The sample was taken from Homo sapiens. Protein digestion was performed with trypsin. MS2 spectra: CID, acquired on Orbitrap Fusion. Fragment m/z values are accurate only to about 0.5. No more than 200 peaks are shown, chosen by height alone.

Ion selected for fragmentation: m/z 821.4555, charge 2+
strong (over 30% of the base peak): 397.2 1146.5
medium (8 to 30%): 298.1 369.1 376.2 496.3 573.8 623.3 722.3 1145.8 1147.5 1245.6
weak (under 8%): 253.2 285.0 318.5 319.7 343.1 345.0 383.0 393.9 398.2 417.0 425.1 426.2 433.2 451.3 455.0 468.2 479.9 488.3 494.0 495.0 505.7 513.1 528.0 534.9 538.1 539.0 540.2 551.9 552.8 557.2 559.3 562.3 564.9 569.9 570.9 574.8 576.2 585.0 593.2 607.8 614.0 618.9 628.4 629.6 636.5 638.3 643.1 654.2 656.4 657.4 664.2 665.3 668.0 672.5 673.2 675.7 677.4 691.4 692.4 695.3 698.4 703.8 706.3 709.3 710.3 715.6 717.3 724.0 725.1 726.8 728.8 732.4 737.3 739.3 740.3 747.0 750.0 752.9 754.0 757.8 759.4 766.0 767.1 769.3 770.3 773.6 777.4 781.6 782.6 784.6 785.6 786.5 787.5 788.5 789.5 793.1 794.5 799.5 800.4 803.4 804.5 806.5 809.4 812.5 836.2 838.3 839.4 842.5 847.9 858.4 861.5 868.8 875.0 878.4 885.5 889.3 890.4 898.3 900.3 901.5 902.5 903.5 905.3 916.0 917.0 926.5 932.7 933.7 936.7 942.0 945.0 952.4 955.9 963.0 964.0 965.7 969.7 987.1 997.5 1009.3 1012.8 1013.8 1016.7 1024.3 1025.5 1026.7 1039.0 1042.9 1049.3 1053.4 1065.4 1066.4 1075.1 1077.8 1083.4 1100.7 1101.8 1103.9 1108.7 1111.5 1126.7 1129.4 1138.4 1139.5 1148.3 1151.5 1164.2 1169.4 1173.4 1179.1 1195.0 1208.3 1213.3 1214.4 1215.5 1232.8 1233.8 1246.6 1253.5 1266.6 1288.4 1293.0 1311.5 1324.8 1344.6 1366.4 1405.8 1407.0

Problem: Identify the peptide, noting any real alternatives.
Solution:
- VVVVVPNEEDWK(+229.16) (99%)

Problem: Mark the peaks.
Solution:
376.2,y1
562.3,y2
677.4,y3
1146.5,y7
573.8,y7(2+)
1245.6,y8
623.3,y8(2+)
1344.6,y9
722.3,y10(2+)
298.1,b3
397.2,b4
496.3,b5
1266.6,b11
369.1,a4
468.2,a5
398.2,b4 13C
1147.5,y7 13C
1246.6,y8 13C

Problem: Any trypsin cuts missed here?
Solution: None were missed.

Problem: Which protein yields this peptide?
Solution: Heterogeneous nuclear ribonucleoprotein U-like protein 2 (HNRNPUL2, Q1KMD3), residues 559 to 570.